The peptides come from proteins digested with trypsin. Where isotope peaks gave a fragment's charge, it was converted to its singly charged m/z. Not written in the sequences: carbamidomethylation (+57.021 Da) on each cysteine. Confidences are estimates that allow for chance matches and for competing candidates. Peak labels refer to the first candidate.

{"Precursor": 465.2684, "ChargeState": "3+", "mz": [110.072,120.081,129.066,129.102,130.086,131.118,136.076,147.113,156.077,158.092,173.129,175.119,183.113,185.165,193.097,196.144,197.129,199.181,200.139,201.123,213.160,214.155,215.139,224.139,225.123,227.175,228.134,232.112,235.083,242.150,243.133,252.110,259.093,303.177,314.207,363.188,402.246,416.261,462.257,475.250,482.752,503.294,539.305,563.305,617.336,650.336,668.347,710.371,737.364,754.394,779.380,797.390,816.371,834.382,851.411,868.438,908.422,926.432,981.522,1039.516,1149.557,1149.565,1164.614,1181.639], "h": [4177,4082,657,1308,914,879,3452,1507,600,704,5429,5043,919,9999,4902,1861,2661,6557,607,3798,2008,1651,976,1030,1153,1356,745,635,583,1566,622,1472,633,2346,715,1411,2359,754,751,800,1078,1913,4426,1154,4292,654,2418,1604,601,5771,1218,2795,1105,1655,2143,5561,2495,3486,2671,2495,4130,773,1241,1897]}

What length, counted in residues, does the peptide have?
Residues: 13.

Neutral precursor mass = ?
The neutral mass is 1392.783 Da, from (m/z − 1.00728) × 3.

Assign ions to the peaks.
110.072 = imm. H, 158.092 = y1-NH3, 175.119 = y1, 185.165 = a2, 213.160 = b2, 242.150 = AAV internal, 314.207 = ISL internal, 416.261 = y4, 482.752 = y9-NH3(2+), 503.294 = y5, 617.336 = y6, 737.364 = y7-NH3, 754.394 = y7, 851.411 = y8-NH3, 868.438 = y8, 981.522 = y9, 1164.614 = y11-NH3, 1181.639 = y11

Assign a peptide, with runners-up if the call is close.
VISLLNHNSAAVR - 0.99